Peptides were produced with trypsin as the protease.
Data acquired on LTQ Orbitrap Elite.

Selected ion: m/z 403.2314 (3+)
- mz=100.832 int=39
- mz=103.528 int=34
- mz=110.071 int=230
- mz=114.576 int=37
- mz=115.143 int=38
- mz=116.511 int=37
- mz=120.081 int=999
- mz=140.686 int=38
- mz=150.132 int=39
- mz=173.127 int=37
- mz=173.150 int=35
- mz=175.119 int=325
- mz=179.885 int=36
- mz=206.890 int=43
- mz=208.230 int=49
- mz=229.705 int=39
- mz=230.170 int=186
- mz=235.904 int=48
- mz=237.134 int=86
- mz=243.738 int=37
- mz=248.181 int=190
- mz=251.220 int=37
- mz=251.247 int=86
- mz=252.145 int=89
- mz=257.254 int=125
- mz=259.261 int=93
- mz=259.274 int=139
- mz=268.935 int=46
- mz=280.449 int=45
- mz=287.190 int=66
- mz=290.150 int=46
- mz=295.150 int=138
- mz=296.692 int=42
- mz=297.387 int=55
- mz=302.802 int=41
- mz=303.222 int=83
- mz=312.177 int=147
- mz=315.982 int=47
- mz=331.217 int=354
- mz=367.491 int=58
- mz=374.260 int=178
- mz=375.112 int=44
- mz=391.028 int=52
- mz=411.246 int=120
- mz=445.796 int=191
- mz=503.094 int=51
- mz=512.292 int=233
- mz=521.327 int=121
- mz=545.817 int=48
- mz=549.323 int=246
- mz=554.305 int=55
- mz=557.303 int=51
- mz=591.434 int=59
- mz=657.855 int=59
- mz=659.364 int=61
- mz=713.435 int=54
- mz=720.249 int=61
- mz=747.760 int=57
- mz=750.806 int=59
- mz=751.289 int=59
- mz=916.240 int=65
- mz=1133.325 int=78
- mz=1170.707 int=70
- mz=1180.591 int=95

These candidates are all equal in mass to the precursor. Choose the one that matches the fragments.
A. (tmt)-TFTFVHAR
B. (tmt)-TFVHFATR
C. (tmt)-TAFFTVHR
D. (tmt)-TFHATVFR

C ((tmt)-TAFFTVHR).

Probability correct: 99%
Marked peaks: immonium F (120.081) | b1 (331.217) | y1 (175.119) | b3 (549.323) | y4 (512.292) | immonium H (110.071) | intact tag (230.170) | a2 (374.260) | y2 (312.177) | y2-NH3 (295.150) | a3 (521.327) | y3 (411.246) | internal VH (237.134) | a1 (303.222) | y5 (659.364)